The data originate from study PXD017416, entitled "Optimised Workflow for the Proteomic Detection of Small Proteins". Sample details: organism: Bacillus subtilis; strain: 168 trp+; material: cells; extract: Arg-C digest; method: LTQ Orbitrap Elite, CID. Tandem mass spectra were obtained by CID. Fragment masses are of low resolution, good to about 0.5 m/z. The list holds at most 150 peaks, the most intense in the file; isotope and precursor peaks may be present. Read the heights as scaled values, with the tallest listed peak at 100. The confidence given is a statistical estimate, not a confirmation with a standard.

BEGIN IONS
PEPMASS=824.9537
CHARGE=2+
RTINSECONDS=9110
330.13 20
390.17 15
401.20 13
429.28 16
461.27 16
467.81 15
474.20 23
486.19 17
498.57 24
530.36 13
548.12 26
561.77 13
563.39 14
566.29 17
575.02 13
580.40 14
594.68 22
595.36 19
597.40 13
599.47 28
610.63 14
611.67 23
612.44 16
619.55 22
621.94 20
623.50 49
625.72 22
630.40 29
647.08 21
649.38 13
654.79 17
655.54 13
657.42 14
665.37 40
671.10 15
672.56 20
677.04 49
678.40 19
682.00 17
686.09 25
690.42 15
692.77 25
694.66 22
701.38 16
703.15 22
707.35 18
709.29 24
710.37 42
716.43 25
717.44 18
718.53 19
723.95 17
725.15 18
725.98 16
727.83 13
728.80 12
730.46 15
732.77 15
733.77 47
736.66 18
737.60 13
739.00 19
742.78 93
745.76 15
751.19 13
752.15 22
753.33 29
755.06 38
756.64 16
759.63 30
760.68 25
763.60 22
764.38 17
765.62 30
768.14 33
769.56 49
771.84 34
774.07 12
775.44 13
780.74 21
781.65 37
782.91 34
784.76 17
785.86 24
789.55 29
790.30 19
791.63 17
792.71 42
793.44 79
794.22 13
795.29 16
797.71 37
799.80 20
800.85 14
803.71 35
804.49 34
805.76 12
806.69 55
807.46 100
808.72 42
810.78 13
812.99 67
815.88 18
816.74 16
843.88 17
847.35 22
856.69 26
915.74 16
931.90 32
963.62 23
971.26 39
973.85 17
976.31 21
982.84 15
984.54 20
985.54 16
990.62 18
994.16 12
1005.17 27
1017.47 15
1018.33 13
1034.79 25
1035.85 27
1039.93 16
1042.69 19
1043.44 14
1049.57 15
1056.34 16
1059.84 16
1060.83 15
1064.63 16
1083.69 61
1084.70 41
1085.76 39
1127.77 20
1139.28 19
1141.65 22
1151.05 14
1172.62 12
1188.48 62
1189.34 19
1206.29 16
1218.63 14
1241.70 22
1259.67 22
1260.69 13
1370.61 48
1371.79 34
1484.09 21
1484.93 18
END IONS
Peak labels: b3 or y3-H2O 390.17, b4 461.27, a5 530.36, y5 566.29, y6 665.37, y7-H2O 775.44, y7 793.44, precursor-H2O(2+) 815.88, b9 984.54, b10 1083.69, b10 iso1 1084.70, y11 1188.48, y11 iso1 1189.34, b12 or y12-H2O 1241.70, y12 1259.67, y12 iso1 1260.69
Peptide: YILAPKGIQVGTEIM(+15.99)
Chance of being right: 0.99
Mods: oxidation on M15; Elemental formula: C75H125N17O22S; Precursor error: +1.4 ppm; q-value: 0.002; Peptide ends: one end was not made by the enzyme; Stretches of unproven order: Y1-L3, P5-I8, G11-M15